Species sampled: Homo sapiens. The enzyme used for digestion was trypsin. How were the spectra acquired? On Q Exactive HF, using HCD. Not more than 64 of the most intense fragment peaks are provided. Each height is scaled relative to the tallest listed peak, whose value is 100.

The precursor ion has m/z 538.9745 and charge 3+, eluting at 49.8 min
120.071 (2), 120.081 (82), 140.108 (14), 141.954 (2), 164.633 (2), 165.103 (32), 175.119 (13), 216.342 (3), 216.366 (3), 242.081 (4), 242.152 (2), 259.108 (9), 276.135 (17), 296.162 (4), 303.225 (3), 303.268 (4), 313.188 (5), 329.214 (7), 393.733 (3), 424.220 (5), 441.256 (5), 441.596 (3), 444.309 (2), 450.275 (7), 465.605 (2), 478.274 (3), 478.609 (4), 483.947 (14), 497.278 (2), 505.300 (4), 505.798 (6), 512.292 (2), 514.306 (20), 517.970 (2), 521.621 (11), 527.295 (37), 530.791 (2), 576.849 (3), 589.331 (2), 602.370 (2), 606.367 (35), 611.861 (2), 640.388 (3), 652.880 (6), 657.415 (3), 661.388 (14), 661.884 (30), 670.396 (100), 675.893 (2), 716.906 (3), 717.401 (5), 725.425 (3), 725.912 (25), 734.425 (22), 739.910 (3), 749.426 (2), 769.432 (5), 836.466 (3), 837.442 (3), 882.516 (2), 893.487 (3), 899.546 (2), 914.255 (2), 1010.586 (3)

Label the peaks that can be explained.
immonium F = 120.08 | y1 = 175.12 | int(QI) = 242.15 | b2-NH3 = 259.11 | b2 = 276.14 | int(QK(prop)) = 313.19 | y5^2 = 329.21 | y6^2 = 393.73 | y3 = 444.31 | y7^2 = 450.28 | y8-H2O^2 = 505.30 | y8^2 = 514.31 | y9^2 = 606.37 | y5-NH3 = 640.39 | y5 = 657.42 | y10-H2O^2 = 661.39 | y10-NH3^2 = 661.88 | y10^2 = 670.40 | y11-H2O^2 = 725.43 | y11-NH3^2 = 725.91 | y11^2 = 734.43 | y6-NH3 = 769.43 | y7-NH3 = 882.52 | y7 = 899.55 | y8-NH3 = 1010.59

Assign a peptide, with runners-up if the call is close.
FQQK(prop)QIENVLRR
Probability: 90%
Could also be: -

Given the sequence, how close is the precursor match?
The deviation from the calculated m/z of 538.9740 is +0.9 ppm.

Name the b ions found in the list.
b2.

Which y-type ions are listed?
y1, y3, y5, y6, y7, y8, y9, y10 and y11.

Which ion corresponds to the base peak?
m/z 670.396: y10^2, the last 10 residues (QKQIENVLRR), charge 2+.